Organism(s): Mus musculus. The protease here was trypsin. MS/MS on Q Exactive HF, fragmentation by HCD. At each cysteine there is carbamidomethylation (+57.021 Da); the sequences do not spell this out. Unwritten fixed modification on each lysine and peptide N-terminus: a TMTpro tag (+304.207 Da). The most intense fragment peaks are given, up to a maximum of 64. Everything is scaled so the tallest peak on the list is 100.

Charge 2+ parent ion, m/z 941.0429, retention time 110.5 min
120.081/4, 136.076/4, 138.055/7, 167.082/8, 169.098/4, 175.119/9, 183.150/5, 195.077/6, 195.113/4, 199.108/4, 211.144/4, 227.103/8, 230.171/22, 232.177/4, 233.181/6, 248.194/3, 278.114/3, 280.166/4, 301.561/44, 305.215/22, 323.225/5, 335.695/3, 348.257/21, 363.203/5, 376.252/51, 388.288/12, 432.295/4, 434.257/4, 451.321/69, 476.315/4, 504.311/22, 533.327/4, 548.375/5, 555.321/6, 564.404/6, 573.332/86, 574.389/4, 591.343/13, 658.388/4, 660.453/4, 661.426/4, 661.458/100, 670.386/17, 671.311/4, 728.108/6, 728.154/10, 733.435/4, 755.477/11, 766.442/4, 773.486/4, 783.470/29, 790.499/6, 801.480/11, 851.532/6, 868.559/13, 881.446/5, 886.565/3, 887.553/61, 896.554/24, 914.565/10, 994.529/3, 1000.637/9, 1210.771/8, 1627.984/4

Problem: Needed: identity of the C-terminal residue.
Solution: It is lysine (K).

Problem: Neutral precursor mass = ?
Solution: Evaluating 2 × (m/z − 1.00728) gives 1880.071 Da.

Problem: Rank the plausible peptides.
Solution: {"AQS[Phospho]PLLPEPLK": 0.99}

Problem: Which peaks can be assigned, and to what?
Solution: {"183.150": "PL-CO internal", "199.108": "PE-CO internal", "211.144": "PL internal", "227.103": "PE internal", "305.215": "whole tag", "348.257": "a1", "376.252": "b1", "451.321": "y1", "476.315": "a2", "504.311": "b2", "564.404": "y2", "573.332": "b3-H3PO4", "661.458": "y3", "670.386": "b4-H3PO4", "671.311": "b3", "783.470": "b5-H3PO4", "790.499": "y4", "881.446": "b5", "887.553": "y5", "896.554": "b6-H3PO4", "994.529": "b6", "1000.637": "y6", "1210.771": "y8"}

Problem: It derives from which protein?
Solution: Microtubule-associated protein 6 (Map6, Q7TSJ2), residues 685 to 695.

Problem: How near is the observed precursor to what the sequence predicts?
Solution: Referenced to the computed m/z of 941.0407, the error is +2.3 ppm.

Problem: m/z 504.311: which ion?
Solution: m/z 504.311 is assigned as b2, that is, the first 2 residues (AQ), charge 1+.

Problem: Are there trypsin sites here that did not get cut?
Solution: There are none.